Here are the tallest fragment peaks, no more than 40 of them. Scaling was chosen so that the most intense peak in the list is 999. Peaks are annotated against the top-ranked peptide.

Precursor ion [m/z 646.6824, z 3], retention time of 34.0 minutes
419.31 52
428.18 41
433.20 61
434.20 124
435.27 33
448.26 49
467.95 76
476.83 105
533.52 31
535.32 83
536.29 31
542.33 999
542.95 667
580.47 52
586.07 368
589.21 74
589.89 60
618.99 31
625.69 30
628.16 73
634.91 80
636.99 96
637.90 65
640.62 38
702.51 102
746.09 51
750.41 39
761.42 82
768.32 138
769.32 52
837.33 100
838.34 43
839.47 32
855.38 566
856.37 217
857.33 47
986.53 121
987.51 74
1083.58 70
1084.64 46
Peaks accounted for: y4 at 448.26 | y5 +S at 535.32 | y7 +II at 761.42 | y9 +PQ at 986.53 | y10 +P at 1083.58 | y10^2+ at 542.33 | y11^2+ +S at 586.07 | b8 at 768.32 | b9 +S at 855.38 | b9^2+ at 428.18 | b10^2+ +P at 476.83 | b12^2+ +PQ at 589.21 | b14^2+ +II at 702.51 | b15^2+ +S at 746.09 | b9-H2O at 837.33 | b13-H2O^2+ at 636.99 | y5 M+1 at 536.29 | b8 M+1 at 769.32 | b9 M+1 at 856.37 | y9 M+1 at 987.51 | y10 M+1 at 1084.64
Putative peptide: SVNHGSSVSPPQIISSTIK, 90%
Mods: none
Error: +1.8 ppm
Share of listed intensity explained: 68%
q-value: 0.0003

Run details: Sample details: run type: standard; material: synthetic tryptic peptide pool. Fragment spectra were generated by CID and measured on Orbitrap Fusion ETD. Fragments were measured at unit resolution, so match them within 0.5 m/z. Material: synthetic peptides.